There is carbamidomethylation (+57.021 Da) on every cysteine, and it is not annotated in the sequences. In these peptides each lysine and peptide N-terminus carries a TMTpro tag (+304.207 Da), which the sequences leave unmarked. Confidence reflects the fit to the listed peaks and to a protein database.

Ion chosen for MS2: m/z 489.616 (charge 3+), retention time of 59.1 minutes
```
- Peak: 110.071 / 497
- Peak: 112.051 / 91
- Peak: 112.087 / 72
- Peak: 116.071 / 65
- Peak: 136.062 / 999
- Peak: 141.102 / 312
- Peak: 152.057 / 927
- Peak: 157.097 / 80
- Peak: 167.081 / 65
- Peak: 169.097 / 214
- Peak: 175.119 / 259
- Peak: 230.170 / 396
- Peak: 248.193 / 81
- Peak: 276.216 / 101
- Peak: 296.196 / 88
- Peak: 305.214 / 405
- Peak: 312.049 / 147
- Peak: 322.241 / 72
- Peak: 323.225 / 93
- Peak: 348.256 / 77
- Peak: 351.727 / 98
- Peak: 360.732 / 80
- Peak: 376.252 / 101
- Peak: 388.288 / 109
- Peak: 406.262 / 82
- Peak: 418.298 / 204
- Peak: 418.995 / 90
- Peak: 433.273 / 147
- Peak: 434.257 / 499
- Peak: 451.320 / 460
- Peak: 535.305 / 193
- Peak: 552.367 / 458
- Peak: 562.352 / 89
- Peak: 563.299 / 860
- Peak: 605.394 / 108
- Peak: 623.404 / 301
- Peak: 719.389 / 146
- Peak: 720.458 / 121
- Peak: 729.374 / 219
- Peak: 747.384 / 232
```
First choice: EEPSPATK
Confidence in the match: 99%
Mods: only the fixed ones | Formula: C52[13C]14H109N11[15N]4O21 | Calculated mass: 1465.8274 Da | Matched intensity: 44% | Bond coverage: 6 of 7 | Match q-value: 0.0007 | Protein's organism: Homo sapiens
Marked peaks:
  451.320 y1
  552.367 y2
  623.404 y3
  720.458 y4
  360.732 y4(2+)
  434.257 b1
  563.299 b2
  747.384 b4
  605.394 y3-H2O
  351.727 y4-H2O(2+)
  729.374 b4-H2O
  406.262 a1
  535.305 a2
  719.389 a4
  305.214 cleaved tag

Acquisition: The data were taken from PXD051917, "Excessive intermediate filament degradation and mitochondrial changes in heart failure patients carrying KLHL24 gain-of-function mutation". Sample origin: Homo sapiens. enzyme=trypsin. Instrument and fragmentation method: Orbitrap Exploris 480, HCD.